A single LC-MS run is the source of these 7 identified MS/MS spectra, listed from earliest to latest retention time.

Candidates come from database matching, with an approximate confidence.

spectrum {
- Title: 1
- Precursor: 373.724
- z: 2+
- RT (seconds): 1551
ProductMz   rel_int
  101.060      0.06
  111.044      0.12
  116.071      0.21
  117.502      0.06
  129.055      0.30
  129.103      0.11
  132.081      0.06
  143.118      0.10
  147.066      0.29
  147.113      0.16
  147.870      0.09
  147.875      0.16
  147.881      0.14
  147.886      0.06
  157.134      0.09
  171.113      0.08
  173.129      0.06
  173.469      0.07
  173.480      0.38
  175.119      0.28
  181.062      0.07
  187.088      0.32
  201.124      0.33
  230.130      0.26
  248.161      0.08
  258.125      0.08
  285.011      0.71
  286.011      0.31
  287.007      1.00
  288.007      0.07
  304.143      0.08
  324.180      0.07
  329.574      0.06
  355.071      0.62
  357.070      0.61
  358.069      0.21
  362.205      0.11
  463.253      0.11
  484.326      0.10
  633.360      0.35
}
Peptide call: LGLTNTK
Match probability: 90%
Close rivals: none close
Fragment annotation:
* 147.113 = y1 +K
* 248.161 = y2 +T
* 362.205 = y3 +N
* 463.253 = y4 +T
* 633.360 = y6 +GL
* 171.113 = b2 +LG
* 129.103 = y1-H2O
* 143.118 = a2

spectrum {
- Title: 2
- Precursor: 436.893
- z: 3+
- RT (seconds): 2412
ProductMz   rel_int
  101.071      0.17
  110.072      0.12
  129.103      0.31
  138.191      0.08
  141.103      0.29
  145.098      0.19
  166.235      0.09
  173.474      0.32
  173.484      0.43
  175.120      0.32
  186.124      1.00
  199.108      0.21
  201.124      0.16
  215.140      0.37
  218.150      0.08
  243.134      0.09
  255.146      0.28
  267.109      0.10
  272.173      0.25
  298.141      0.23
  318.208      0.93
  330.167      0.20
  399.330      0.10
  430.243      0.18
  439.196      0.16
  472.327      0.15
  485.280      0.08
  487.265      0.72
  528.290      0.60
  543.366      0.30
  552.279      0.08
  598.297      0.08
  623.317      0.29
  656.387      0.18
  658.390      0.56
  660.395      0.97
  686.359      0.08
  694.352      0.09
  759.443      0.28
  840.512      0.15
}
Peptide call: TAEHLAAQGGTPR
Match probability: 99%
Close rivals: none close
Fragment annotation:
* 175.120 = y1 +R
* 272.173 = y2 +P
* 430.243 = y4 +GT
* 487.265 = y5 +G
* 686.359 = y7 +AQ
* 439.196 = b4
* 552.279 = b5 +L
* 623.317 = b6 +A
* 694.352 = b7 +A
* 255.146 = y2-NH3
* 598.297 = y6-NH3
* 145.098 = a2
* 101.071 = imm. Q
* 110.072 = imm. H
Probably mixed in: LTDALALR (2+, m/z 436.76): b2 215.140, b3 330.167, y4 472.327, y5 543.366, y6 658.390, y7 759.443

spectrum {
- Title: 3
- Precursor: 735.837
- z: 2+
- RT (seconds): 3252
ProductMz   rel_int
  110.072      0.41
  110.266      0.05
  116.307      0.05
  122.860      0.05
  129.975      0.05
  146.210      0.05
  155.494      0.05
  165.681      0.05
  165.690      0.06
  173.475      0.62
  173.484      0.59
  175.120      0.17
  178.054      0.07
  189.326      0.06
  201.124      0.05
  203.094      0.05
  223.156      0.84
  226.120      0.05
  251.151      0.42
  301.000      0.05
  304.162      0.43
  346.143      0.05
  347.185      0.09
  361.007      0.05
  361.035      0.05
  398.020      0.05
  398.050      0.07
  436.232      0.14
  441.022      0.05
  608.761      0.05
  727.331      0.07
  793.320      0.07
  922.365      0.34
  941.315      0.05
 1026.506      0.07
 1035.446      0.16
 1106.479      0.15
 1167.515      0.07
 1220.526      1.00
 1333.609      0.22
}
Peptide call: HINALEC(cam)DVDER
Match probability: 99%
Close rivals: none close
Fragment annotation:
* 175.120 = y1 +R
* 304.162 = y2 +E
* 793.320 = y6
* 922.365 = y7 +E
* 1035.446 = y8 +L
* 1106.479 = y9 +A
* 1220.526 = y10 +N
* 1333.609 = y11 +I
* 251.151 = b2 +HI
* 436.232 = b4 +NA
* 1167.515 = b10
* 347.185 = b3-H2O
* 223.156 = a2
* 727.331 = precursor-NH3^2
* 110.072 = imm. H

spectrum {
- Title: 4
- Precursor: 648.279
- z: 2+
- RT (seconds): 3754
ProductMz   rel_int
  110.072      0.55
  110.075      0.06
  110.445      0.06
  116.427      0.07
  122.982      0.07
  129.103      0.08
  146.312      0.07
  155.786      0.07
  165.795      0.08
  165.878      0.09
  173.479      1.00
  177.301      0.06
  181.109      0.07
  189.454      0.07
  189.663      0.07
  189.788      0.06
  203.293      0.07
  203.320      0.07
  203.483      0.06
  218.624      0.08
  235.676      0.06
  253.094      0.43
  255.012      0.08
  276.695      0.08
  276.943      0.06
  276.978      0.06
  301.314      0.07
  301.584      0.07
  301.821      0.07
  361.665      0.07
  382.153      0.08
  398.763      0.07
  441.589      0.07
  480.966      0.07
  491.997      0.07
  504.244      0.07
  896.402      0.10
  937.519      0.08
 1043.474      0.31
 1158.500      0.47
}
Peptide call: HDFTDTMLC(cam)R
Match probability: 90%
Close rivals: none close
Fragment annotation:
* 896.402 = y7
* 1043.474 = y8 +F
* 1158.500 = y9 +D
* 253.094 = b2 +HD
* 382.153 = b3-H2O
* 110.072 = imm. H

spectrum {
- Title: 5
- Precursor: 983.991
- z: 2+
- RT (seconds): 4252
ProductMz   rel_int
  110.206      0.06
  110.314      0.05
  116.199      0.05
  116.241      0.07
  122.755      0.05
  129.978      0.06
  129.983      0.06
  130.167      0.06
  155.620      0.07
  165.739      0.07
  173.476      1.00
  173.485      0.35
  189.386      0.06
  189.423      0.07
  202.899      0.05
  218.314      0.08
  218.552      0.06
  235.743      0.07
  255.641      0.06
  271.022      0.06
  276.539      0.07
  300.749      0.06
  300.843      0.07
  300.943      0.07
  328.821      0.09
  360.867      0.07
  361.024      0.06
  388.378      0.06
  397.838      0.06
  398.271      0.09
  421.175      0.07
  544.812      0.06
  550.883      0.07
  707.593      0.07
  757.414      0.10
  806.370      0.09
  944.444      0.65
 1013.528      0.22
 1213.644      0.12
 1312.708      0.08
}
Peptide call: SFADYAVTVGQAPEGVEVK
Match probability: 90%
Close rivals: none close
Fragment annotation:
* 757.414 = y7
* 1013.528 = y10 +GQA
* 1213.644 = y12 +TV
* 1312.708 = y13 +V
* 421.175 = b4

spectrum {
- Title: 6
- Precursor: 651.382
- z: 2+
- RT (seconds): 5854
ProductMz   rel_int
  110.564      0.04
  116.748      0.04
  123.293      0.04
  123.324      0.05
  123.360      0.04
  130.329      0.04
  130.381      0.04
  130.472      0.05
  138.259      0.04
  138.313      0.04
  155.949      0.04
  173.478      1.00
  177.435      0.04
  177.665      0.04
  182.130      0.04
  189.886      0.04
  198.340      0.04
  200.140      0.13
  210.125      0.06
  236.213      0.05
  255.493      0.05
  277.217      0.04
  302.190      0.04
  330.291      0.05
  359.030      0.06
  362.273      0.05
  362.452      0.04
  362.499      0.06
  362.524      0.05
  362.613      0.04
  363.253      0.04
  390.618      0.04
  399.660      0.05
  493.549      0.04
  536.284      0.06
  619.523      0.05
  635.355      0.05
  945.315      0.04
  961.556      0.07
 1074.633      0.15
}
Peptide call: QVLVNIVGNAFK
Match probability: 90%
Close rivals: none close
Fragment annotation:
* 536.284 = y5
* 635.355 = y6 +V
* 961.556 = y9 +VNI
* 1074.633 = y10 +L
* 210.125 = b2-H2O
* 200.140 = a2

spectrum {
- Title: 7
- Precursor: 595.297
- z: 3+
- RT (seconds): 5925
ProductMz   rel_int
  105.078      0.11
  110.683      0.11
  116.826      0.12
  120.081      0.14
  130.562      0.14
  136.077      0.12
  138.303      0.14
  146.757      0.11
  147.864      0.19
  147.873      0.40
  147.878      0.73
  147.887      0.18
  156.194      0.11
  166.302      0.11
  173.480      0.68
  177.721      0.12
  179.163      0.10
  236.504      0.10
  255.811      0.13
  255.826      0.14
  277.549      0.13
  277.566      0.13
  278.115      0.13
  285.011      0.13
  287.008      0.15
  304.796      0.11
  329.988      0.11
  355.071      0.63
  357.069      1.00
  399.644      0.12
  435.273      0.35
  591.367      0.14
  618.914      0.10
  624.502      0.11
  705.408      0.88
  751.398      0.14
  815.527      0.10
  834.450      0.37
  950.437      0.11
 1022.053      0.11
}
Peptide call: YNPVGSFGGAEGGGVFIR
Match probability: 90%
Close rivals: none close
Fragment annotation:
* 435.273 = y3 +FIR
* 591.367 = y5 +GV
* 705.408 = y7 +GG
* 834.450 = y8 +E
* 278.115 = b2 +YN
* 950.437 = b10
* 120.081 = imm. F
* 136.077 = imm. Y

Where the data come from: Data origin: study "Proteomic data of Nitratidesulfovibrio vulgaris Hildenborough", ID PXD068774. Derived from Nitratidesulfovibrio vulgaris str. Hildenborough. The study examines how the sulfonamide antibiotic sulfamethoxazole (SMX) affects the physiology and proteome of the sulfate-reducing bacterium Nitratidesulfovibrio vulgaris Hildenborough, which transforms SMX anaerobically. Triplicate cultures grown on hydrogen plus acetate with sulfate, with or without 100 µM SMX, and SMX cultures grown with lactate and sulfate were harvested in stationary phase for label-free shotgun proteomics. Experimental condition: strain: Hildenborough DSM 644; material: whole cell pellet; treatment: no sulfamethoxazole; dose: 0 µM; medium: hydrogen, acetate, sulfate; time: day 31, late stationary phase; extract: tryptic digest of crude extract. The enzyme used for digestion was trypsin. MS instrument: Orbitrap Fusion | fragmentation: HCD.